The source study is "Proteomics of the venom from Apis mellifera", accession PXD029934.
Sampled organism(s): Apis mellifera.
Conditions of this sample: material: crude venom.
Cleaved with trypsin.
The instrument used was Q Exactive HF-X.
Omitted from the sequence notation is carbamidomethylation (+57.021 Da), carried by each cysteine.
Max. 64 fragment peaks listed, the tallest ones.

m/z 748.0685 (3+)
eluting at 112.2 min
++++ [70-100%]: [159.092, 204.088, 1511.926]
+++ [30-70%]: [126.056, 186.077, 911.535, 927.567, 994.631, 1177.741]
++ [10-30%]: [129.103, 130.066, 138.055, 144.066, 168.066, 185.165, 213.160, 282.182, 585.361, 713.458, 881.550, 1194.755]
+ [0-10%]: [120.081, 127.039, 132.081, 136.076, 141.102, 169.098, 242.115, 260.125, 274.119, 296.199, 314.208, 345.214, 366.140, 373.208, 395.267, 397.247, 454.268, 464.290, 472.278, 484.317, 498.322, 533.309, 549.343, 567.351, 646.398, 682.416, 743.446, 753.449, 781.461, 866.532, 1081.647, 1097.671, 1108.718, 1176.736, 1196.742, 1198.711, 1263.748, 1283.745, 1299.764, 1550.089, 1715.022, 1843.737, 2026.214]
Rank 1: VLTTGLPALISWIK with O-linked sugar of composition HexNAc2Hex2 (+730.264 Da); the site is not settled, fairly confident
Peak assignments: 129.10 -> y(1)-H2O; 138.06 -> HexNAc fragment oxonium; 141.10 -> int PA-CO; 144.07 -> HexNAc fragment oxonium; 159.09 -> immonium W; 168.07 -> HexNAc-2H2O oxonium; 169.10 -> int PA; 185.17 -> a(2); 186.08 -> HexNAc-H2O oxonium; 204.09 -> HexNAc oxonium; 213.16 -> b(2); 242.12 -> int TTG-H2O; 260.13 -> int TTG; 274.12 -> int SW; 282.18 -> int LPA; 296.20 -> b(3)-H2O; 314.21 -> b(3); 366.14 -> HexHexNAc oxonium; 373.21 -> int LTTG; 395.27 -> int LPAL; 397.25 -> b(4)-H2O; 454.27 -> b(5)-H2O; 464.29 -> y(8)²⁺; 472.28 -> b(5); 533.31 -> y(4); 549.34 -> y(10)²⁺; 567.35 -> b(6)-H2O; 585.36 -> b(6); 646.40 -> y(5); 682.42 -> b(7); 753.45 -> b(8); 866.53 -> b(9); 927.57 -> y(8); 1097.67 -> y(10); 1198.71 -> y(11); 1299.76 -> y(12); 1511.93 -> Y0; 1715.02 -> Y1